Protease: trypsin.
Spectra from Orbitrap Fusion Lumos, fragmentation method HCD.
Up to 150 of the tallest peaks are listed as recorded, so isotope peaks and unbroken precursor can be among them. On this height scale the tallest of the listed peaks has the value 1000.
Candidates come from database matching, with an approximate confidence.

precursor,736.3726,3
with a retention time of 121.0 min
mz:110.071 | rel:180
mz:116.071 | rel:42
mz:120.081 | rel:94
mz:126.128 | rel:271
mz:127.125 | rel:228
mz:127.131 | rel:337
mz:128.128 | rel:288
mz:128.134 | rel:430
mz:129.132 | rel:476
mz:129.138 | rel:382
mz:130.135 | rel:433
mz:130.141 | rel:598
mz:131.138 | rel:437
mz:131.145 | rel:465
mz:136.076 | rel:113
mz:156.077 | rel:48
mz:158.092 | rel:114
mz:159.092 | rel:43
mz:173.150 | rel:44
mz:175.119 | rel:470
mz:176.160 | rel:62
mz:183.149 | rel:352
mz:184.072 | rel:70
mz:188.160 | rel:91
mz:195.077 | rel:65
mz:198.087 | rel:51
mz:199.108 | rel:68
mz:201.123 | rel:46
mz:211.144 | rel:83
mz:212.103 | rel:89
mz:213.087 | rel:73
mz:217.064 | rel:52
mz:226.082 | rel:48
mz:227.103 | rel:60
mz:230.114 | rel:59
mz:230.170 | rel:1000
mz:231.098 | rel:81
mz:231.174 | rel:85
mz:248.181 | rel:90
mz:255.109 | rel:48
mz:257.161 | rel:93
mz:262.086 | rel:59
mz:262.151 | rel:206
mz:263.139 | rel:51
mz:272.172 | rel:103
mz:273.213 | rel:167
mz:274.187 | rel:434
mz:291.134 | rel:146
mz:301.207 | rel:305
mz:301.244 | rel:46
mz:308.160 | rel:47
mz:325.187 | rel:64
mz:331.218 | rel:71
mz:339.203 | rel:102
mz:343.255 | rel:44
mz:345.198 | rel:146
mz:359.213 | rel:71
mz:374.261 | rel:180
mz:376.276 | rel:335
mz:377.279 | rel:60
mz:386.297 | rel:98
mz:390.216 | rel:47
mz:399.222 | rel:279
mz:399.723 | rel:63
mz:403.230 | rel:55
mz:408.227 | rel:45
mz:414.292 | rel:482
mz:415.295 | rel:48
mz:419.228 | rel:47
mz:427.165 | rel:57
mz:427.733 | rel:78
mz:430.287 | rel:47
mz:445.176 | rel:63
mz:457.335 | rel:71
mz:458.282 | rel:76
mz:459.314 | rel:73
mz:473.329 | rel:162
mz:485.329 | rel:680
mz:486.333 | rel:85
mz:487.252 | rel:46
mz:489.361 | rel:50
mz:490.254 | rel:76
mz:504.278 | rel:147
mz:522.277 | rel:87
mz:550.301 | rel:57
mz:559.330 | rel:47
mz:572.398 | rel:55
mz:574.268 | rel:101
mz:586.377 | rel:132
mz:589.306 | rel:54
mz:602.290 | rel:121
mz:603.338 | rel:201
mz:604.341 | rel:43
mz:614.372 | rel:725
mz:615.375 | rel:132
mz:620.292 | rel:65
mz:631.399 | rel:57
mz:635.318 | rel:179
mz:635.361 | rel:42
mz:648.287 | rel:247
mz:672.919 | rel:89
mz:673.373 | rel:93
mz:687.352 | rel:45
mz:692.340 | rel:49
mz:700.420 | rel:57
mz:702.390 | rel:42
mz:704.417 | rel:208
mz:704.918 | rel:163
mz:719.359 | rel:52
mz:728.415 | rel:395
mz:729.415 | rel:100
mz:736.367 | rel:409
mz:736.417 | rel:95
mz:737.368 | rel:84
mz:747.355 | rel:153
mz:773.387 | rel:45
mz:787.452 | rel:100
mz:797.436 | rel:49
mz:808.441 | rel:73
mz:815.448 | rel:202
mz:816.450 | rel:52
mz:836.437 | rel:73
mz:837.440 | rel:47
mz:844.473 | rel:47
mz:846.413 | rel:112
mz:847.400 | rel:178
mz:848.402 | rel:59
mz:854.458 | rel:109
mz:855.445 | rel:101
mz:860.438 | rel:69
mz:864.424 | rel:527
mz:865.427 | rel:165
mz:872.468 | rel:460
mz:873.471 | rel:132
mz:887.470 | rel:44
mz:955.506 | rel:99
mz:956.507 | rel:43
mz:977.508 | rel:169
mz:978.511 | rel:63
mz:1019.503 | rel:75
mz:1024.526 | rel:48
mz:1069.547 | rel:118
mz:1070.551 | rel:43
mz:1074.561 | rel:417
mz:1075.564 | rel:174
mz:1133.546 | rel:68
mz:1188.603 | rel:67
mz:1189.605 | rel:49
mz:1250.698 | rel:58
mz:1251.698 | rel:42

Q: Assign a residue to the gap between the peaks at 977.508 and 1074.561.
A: Difference 97.053, in line with proline (P) (residue mass 97.053).

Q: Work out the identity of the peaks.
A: 175.119 [y1 +R]; 274.187 [y2 +V]; 403.230 [y3 +E]; 504.278 [y4 +T]; 635.318 [y5 +M]; 864.424 [y7 +QT]; 977.508 [y8 +I]; 1074.561 [y9 +P]; 1188.603 [y10 +N]; 301.207 [b1 +[TMT6plex]-A]; 414.292 [b2 +L]; 485.329 [b3 +A]; 614.372 [b4 +E]; 728.415 [b5 +N]; 815.448 [b6 +S]; 872.468 [b7 +G]; 1019.503 [b8 +M[Oxidation]]; 1133.546 [b9 +N]; 158.092 [y1-NH3]; 257.161 [y2-NH3]; 487.252 [y4-NH3]; 846.413 [y7-H2O]; 847.400 [y7-NH3]; 797.436 [b6-H2O]; 854.458 [b7-H2O]; 855.445 [b7-NH3]; 955.506 [b8-CH4SO]; 1069.547 [b9-CH4SO]; 273.213 [a1]; 386.297 [a2]; 457.335 [a3]; 586.377 [a4]; 700.420 [a5]; 787.452 [a6]; 844.473 [a7]; 736.367 [p^3+]; 183.149 [internal-PI-CO]; 211.144 [internal-PI]; 212.103 [internal-NP]; 213.087 [internal-TE-H2O]; 230.114 [internal-QT]; 231.098 [internal-TE]; 262.086 [internal-M[Oxidation]N]; 325.187 [internal-NPI]; 339.203 [internal-PIQ]; 230.170 [whole tag]; 126.128 [tag reporter]; 127.125 [tag reporter]; 127.131 [tag reporter]; 128.128 [tag reporter]; 128.134 [tag reporter]; 129.132 [tag reporter]; 129.138 [tag reporter]; 130.135 [tag reporter]; 130.141 [tag reporter]; 131.138 [tag reporter]; 131.145 [tag reporter]; 231.174 [whole tag iso1]; 415.295 [b2 iso1]; 486.333 [b3 iso1]; 615.375 [b4 iso1]; 729.415 [b5 iso1]; 816.450 [b6 iso1]; 848.402 [y7-NH3 iso1]; 865.427 [y7 iso1]; 873.471 [b7 iso1]; 956.507 [b8-CH4SO iso1]; 978.511 [y8 iso1]; 1070.551 [b9-CH4SO iso1]; 1075.564 [y9 iso1]; 1189.605 [y10 iso1]

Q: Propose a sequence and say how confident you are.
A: [TMT6plex]-ALAENSGM[Oxidation]NPIQTMTEVR
Assignment confidence: 99%

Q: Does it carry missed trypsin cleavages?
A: No.

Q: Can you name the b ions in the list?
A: b1, b2, b3, b4, b5, b6, b7, b8 and b9.

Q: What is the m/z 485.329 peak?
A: m/z 485.329 is identified as b3, representing the first 3 residues (ALA), charge 1+.

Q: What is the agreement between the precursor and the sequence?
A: Calculation gives m/z 736.3714, hence an error of +1.6 ppm.